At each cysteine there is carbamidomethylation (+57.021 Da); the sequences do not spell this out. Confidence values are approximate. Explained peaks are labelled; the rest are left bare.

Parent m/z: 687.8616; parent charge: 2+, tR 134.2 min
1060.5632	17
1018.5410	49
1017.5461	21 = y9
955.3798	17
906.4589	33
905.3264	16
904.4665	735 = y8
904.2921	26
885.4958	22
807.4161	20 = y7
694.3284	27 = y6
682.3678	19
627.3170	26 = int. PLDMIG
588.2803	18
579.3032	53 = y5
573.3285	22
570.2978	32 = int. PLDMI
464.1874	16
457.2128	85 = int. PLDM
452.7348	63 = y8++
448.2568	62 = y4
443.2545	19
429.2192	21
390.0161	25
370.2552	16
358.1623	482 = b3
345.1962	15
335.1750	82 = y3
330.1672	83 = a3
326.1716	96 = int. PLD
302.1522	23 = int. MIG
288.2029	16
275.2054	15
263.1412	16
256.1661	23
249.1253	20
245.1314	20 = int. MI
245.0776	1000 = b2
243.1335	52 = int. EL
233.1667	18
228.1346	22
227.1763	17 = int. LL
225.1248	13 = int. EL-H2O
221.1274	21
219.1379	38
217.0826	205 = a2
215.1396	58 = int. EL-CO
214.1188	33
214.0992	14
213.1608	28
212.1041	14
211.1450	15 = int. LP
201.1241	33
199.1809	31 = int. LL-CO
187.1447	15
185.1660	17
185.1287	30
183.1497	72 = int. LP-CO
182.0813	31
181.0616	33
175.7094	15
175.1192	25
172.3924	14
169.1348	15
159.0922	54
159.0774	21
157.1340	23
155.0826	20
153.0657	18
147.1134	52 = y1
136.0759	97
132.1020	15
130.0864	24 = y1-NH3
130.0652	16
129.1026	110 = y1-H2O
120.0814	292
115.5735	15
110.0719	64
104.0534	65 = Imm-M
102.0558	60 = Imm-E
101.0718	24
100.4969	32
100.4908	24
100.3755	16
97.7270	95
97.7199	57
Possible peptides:
1. DELLPLDMIGMK (prob. 0.99)
Mods: none | Molecular formula: C60H103N13O19S2 | Calculated mass: 1373.6935 Da | Error: +11.0 ppm | Matched intensity: 68% | Bonds covered: 9 of 11 | Source protein: T-complex protein 1 subunit eta (NEMVEDRAFT_v1g238513, A7RIF0) | Species: Nematostella vectensis | Termini: one end was not made by the enzyme | Residues the ladder does not order: D1-E2, G10-M11

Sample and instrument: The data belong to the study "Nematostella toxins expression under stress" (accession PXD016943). The material is from Nematostella vectensis. Protease used: trypsin. MS/MS on Q Exactive, fragmentation by HCD.